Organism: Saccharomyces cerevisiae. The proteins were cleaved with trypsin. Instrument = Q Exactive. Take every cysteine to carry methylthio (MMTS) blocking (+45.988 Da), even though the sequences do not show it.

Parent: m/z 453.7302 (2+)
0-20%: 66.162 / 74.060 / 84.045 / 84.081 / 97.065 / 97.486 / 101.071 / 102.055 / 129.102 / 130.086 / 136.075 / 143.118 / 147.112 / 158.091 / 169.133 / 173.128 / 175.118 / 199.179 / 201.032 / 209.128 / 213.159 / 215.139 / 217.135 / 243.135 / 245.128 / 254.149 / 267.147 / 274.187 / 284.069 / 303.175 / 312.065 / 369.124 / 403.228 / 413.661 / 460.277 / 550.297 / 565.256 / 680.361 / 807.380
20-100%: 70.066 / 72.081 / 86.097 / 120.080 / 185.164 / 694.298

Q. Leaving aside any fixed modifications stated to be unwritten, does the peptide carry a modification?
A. No reportable modification.

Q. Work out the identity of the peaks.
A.
72.081	imm. V
84.045	imm. E-H2O
86.097	imm. L/I
101.071	imm. Q
102.055	imm. E
158.091	y1-NH3
175.118	y1
185.164	a2
213.159	b2
215.139	int LE-CO
243.135	int LE
303.175	y2
565.256	y4
694.298	y5
807.380	y6

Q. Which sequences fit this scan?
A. VLECLQR
Confidence in the match: secure, 99%
Other possibilities: -